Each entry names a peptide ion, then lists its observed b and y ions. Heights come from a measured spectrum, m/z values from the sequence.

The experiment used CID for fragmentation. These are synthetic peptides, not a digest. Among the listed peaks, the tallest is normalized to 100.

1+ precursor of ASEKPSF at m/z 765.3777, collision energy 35
253.118/6.0 y2, 288.119/30.0 b3
350.171/58.0 y3, 416.214/100.0 b4
478.266/56.0 y4, 513.267/25.0 b5
600.299/55.0 b6, 607.309/25.0 y5
694.341/8.0 y6

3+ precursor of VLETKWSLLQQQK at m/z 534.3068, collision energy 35
213.160/20.2 b2, 275.171/1.0 y2
286.176/1.0 b5(2+), 322.690/2.0 y5(2+)
342.202/2.0 b3, 379.216/4.0 b6(2+)
403.230/5.1 y3, 422.732/5.1 b7(2+)
443.250/3.0 b4, 479.274/5.1 b8(2+)
515.788/16.2 y8(2+), 571.345/2.0 b5
579.835/4.0 y9(2+), 599.845/3.0 b10(2+)
630.359/17.2 y10(2+), 644.373/11.1 y5
663.874/8.1 b11(2+), 694.880/100.0 y11(2+)
727.904/3.0 b12(2+), 751.422/22.2 y12(2+)
757.424/3.0 b6, 844.456/3.0 b7
957.540/2.0 b8

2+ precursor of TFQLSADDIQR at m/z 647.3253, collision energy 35
249.123/8.0 b2, 303.178/11.0 y2
377.182/29.0 b3, 402.696/2.0 y7(2+)
416.262/19.0 y3, 490.266/34.0 b4
523.267/71.0 y9(2+), 531.289/20.0 y4
577.298/17.0 b5, 596.801/3.0 y10(2+)
717.353/41.0 y6, 763.362/9.0 b7
804.385/100.0 y7, 878.389/4.0 b8
917.469/51.0 y8, 991.473/8.0 b9
1045.527/26.0 y9, 1119.532/10.0 b10